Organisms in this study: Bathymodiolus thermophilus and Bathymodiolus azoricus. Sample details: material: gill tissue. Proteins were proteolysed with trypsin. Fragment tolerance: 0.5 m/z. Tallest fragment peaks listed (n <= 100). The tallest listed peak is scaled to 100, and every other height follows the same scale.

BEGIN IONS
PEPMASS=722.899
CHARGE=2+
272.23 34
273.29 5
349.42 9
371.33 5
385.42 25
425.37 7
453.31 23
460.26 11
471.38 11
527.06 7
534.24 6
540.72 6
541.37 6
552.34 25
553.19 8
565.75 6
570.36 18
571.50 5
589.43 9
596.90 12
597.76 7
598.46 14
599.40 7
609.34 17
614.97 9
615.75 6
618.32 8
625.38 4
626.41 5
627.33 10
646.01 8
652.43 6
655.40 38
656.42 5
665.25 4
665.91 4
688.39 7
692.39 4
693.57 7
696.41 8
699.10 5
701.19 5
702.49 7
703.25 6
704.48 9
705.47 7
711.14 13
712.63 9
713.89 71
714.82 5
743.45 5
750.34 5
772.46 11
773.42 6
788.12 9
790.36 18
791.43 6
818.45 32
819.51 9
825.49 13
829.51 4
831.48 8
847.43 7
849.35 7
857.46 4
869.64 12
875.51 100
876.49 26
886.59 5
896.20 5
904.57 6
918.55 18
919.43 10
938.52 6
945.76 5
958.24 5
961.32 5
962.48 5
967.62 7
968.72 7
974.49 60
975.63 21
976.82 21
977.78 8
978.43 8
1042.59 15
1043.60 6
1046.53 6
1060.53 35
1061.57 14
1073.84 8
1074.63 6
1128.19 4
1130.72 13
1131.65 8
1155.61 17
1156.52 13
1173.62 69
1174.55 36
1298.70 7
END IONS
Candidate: GGTVGVVGYGGGVIPR
Estimated confidence: secure
Next best: -
Theoretical neutral mass: 1443.7834 Da
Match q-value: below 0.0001
Explained peaks:
272.23: y2
453.31: b6-18
471.38: b6
541.37: y5
552.34: b7-18
553.19: b7-18 iso1
570.36: b7
571.50: b7 iso1
598.46: y6
609.34: b8-18
627.33: b8
655.40: y7
656.42: y7 iso1
665.91: y14(2+)
713.89: p-18(2+)
772.46: b9-18
773.42: b9-18 iso1
790.36: b9
791.43: b9 iso1
818.45: y8
819.51: y8 iso1
829.51: b10-18
847.43: b10
857.46: y9-18
875.51: y9
876.49: y9 iso1
904.57: b11
974.49: y10
975.63: y10 iso1
1042.59: b13-18
1043.60: b13-18 iso1
1060.53: b13
1061.57: b13 iso1
1130.72: y12
1131.65: y12 iso1
1155.61: b14-18
1156.52: b14-18 iso1
1173.62: b14
1174.55: b14 iso1